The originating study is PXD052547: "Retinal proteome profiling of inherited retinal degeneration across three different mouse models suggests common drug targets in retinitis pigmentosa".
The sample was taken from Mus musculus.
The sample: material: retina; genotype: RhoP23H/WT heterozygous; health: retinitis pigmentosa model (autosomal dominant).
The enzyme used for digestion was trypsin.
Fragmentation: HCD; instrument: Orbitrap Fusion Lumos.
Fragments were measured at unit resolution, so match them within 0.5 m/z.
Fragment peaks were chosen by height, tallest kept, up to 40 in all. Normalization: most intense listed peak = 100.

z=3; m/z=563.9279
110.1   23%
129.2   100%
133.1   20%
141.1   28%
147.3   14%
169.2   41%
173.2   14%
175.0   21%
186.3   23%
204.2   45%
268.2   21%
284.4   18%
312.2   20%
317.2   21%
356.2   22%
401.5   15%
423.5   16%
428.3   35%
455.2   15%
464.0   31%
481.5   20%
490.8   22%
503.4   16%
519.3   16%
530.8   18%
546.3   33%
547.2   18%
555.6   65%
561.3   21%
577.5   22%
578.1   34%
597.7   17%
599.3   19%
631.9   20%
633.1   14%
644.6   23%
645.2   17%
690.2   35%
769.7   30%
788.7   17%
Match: LGKEPADC(+57.02)EEDELGK
Certainty: 99%
PTMs: carbamidomethylation on C8
Mass error: +3.3 ppm
Bond coverage: 8 of 14
From protein: Rod cGMP-specific 3',5'-cyclic phosphodiesterase subunit beta (Pde6b, P23440)
Species: Mus musculus
Order not fixed by the main ion series: G2-E4, P5-D7, C8-E9, D11-E12
Identified fragments: 129.2 [y1-H2O], 147.3 [y1], 204.2 [y2], 317.2 [y3], 356.2 [b7^2], 428.3 [b4], 561.3 [y5], 631.9 [y11^2], 690.2 [y6], 788.7 [y14^2]